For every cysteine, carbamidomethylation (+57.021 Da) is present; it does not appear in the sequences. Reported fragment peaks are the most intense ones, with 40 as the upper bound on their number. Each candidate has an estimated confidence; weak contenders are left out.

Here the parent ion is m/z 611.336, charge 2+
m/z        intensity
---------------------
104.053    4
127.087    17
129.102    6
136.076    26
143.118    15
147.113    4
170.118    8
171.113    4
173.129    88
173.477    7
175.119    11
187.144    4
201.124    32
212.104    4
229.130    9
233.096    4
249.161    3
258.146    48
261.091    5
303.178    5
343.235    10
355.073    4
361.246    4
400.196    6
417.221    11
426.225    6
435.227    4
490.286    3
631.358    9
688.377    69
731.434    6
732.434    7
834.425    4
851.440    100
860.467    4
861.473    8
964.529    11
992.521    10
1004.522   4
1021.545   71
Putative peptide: SLGLYGK(+86.04)NQR, 0.90
PTMs: hydroxyisobutyrylation on K7; Formula: C53H88N16O17; Calculated monoisotopic mass: 1220.6513 Da; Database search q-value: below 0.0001
Peak labels:
  136.076 imm(Y)
  143.118 int(LG-CO)
  171.113 int(LG)
  173.129 a2
  175.119 y1
  201.124 b2
  258.146 b3
  303.178 y2
  400.196 y3-NH3
  417.221 y3
  426.225 y6++
  435.227 int(YGK(+86.04))
  631.358 y4
  688.377 y5
  851.440 y6
  964.529 y7
  1004.522 y8-NH3
  1021.545 y8

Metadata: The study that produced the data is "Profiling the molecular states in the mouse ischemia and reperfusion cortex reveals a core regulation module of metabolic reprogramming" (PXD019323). Sample species: Mus musculus. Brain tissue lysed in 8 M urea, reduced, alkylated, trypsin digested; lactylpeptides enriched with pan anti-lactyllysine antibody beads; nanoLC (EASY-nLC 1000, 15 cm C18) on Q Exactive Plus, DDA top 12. The digest was prepared with trypsin. Acquired on Q Exactive Plus with HCD.